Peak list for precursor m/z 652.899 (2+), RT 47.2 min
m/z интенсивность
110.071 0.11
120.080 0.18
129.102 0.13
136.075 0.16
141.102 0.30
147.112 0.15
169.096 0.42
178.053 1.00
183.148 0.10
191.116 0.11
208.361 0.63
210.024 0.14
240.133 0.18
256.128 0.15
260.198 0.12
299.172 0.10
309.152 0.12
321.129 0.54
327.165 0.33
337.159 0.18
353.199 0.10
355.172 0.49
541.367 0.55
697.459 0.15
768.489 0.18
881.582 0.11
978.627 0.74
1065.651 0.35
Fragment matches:
ion	m/z
y_10	978.63
y_5	541.37
b_2	169.10
y_11	1065.65
b_4	327.17
a_2	141.10
b_3	240.13
y_8	768.49
int. PAS	256.13
y_7	697.46
y_1	147.11
y_1-H2O	129.10
y_2	260.20
b_4-H2O	309.15
y_9	881.58
a_4	299.17
Ranking:
- APASPLAGVPLALK | 99%
Modified residues: none | Formula: C61H105N15O16 | Calculated monoisotopic mass: 1303.7864 Da | Matched intensity: 52% | Backbone bonds with an ion: 9 of 13 | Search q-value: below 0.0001 | Protein match: Glutamyl-tRNA(Gln) amidotransferase subunit A (gatA, A0A9R0NT75) | Residues: 68-81 | Taxon: Amycolatopsis mediterranei | Neutral mass: 1303.783 Da | Stretches of unproven order: A1-P2, G8-V9, P10-A12

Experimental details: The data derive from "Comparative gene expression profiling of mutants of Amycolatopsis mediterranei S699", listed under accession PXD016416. Species: Amycolatopsis mediterranei S699. Proteome profiling compares wild type Amycolatopsis mediterranei S699 with the mutant DCO#34, which produces 24-desmethylrifamycin B, at 42 h and 96 h of growth to study how rifamycin and its analog are made. A strain that does not produce the analog serves as negative control. Recorded for this sample: material: cells. The peptides come from proteins digested with trypsin. The peptides were measured on Q Exactive.